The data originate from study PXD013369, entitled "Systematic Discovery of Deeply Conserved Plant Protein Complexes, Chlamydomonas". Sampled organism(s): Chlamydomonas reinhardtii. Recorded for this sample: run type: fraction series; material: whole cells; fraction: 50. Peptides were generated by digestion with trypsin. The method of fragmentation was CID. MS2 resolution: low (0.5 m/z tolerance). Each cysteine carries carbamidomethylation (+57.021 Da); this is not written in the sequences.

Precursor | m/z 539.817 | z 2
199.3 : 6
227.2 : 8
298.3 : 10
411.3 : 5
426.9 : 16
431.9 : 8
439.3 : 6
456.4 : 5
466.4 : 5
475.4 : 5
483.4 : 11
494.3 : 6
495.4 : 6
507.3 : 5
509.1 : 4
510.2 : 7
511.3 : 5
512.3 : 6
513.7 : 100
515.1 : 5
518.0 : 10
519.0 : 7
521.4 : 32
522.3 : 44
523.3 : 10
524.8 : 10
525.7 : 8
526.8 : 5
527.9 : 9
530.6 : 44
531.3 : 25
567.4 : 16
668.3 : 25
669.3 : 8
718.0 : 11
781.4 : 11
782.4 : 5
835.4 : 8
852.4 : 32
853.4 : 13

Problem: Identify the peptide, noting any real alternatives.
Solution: ILALTGEHPK (0.99)

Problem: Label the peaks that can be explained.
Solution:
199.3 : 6 a2+
227.2 : 8 b2+
298.3 : 10 b3+
411.3 : 5 b4+
426.9 : 16 y8++
431.9 : 8 none
439.3 : 6 none
456.4 : 5 none
466.4 : 5 none
475.4 : 5 none
483.4 : 11 y9++
494.3 : 6 b5-H2O+
495.4 : 6 none
507.3 : 5 none
509.1 : 4 none
510.2 : 7 y4+
511.3 : 5 none
512.3 : 6 b5+
513.7 : 100 none
515.1 : 5 none
518.0 : 10 none
519.0 : 7 none
521.4 : 32 none
522.3 : 44 none
523.3 : 10 none
524.8 : 10 none
525.7 : 8 none
526.8 : 5 none
527.9 : 9 none
530.6 : 44 p-H2O++
531.3 : 25 none
567.4 : 16 y5+
668.3 : 25 y6+
669.3 : 8 y6+ M+1
718.0 : 11 none
781.4 : 11 y7+
782.4 : 5 y7+ M+1
835.4 : 8 b8+
852.4 : 32 y8+
853.4 : 13 y8+ M+1

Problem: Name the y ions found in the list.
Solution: y4, y5, y6, y7, y8 and y9.

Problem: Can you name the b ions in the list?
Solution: b2, b3, b4, b5 and b8.

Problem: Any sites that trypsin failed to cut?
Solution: None present.

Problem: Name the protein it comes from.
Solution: Fe-hydrogenase assembly protein (HydG, Q6PSL4), residues 220 to 229.